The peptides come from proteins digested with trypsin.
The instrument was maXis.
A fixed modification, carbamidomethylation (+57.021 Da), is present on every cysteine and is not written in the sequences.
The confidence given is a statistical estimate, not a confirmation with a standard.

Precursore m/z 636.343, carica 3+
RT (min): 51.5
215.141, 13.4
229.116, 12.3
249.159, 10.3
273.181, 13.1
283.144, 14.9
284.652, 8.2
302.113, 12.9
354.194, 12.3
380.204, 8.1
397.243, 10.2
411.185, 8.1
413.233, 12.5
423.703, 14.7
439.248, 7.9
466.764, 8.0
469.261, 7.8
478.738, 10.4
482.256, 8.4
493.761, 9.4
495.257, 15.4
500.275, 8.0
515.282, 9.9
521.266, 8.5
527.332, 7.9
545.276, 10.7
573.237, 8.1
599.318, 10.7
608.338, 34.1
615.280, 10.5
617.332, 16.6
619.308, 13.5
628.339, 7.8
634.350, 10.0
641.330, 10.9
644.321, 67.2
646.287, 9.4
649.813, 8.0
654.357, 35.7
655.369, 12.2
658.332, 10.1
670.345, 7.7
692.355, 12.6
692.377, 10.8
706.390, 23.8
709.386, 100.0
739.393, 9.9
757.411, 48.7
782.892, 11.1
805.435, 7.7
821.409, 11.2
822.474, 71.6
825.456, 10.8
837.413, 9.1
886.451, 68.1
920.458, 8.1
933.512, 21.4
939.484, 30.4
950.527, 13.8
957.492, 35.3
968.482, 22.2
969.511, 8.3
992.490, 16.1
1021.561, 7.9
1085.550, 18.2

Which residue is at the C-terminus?
K, that is, lysine.

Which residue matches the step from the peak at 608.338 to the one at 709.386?
Gap of 101.048 observed, consistent with residue mass 101.048 for threonine (T).

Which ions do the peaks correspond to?
internal LT (215.14), y8-H2O++ (466.76), y4+ (495.26), b5+ (515.28), y5+ (608.34), b12-H2O++ (641.33), b6+ (644.32), y6-NH3+ (692.36), y6+ (709.39), b7-H2O+ (739.39), b7+ (757.41), y7-NH3+ (805.44), y7+ (822.47), b8+ (886.45), y8-NH3+ (933.51), b9-H2O+ (939.48), y8+ (950.53), b9+ (957.49), y9+ (1021.56), b10+ (1085.55)

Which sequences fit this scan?
KATVDEIEAQLTLNSFK
Certainty: 99%

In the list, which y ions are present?
y4, y5, y6, y7, y8 and y9.

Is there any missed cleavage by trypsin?
Cleavage was missed after K1, for a total of 1.

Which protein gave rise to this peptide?
DEAD-box ATP-dependent RNA helicase 24 (RH24, O22907), residues 483 to 499; it is shared, with other genes numbering 2.

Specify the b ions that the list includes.
b5, b6, b7, b8, b9 and b10.